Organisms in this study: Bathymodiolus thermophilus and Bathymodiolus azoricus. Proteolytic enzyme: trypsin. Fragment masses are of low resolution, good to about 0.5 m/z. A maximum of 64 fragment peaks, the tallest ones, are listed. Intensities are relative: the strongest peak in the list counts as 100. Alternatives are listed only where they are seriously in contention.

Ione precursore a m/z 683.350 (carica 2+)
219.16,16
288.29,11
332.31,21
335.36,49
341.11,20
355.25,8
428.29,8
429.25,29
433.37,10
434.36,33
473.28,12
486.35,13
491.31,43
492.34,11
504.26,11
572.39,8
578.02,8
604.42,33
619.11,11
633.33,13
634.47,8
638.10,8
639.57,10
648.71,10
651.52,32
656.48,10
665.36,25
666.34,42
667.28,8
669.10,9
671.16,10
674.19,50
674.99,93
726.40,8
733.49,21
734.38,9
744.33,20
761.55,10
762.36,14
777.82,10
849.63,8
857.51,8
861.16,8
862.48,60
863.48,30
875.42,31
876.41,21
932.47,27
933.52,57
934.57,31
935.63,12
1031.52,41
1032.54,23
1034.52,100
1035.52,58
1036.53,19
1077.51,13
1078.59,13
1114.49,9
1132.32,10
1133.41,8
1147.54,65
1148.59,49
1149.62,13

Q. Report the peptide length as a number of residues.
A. Residues: 13.

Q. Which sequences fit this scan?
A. AM(ox)ITAEELGVTSK (secure)

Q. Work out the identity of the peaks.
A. 1034.52 (y10); 1147.54 (y11); 862.48 (y8); 1035.52 (y10 13C); 933.52 (y9); 674.19 (prec-H2O++); 335.36 (y3); 1148.59 (y11 13C); 491.31 (y5); 1031.52 (b10); 434.36 (y4); 604.42 (y6); 934.57 (y9 13C); 875.42 (b8); 863.48 (y8 13C); 932.47 (b9); 1032.54 (b10 13C); 876.41 (b8 13C); 733.49 (y7); 332.31 (b3); 744.33 (b7-H2O); 219.16 (b2); 762.36 (b7); 486.35 (b5-H2O); 633.33 (b6); 473.28 (y5-H2O); 492.34 (y5 13C); 504.26 (b5); 433.37 (b4); 734.38 (y7 13C); 1114.49 (b11-H2O); 857.51 (b8-H2O)